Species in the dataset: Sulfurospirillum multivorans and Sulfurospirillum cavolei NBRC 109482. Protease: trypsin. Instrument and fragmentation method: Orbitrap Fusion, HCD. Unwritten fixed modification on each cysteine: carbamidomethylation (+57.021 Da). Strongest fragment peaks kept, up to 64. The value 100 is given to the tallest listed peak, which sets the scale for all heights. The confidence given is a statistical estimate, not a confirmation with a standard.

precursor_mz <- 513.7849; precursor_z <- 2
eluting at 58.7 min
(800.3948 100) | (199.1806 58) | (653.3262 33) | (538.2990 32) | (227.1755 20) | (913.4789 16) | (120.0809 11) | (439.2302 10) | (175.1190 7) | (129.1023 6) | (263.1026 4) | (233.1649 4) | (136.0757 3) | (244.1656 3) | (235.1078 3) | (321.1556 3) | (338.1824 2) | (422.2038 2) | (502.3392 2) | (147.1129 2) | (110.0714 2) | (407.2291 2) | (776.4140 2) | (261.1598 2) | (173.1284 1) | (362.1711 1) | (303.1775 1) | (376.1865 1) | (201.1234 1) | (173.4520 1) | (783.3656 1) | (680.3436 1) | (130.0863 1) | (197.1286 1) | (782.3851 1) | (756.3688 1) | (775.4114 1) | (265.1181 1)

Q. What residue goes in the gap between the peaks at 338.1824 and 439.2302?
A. Between the peaks lies a gap of 101.0478, matching threonine (T), for which the residue mass is 101.0477.

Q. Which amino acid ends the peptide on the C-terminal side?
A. R (arginine).

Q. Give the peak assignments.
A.
y1 +R 175.12
y2 +Y 338.18
y3 +T 439.23
y4 +V 538.30
y5 +D 653.33
y6 +F 800.39
y7 +L 913.48
b2 +LL 227.18
y2-NH3 321.16
y3-NH3 422.20
y6-H2O 782.39
y6-NH3 783.37
a2 199.18
int VT-CO 173.13
int VT 201.12
int LF-CO 233.16
int FD-CO 235.11
int LF 261.16
int FD 263.10
int TY 265.12
int FDV 362.17
int LFD 376.19
F immonium 120.08
Y immonium 136.08

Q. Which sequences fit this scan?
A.
  LLFDVTYR (99%)

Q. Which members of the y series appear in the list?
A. y1, y2, y3, y4, y5, y6 and y7.

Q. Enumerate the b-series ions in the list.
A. b2.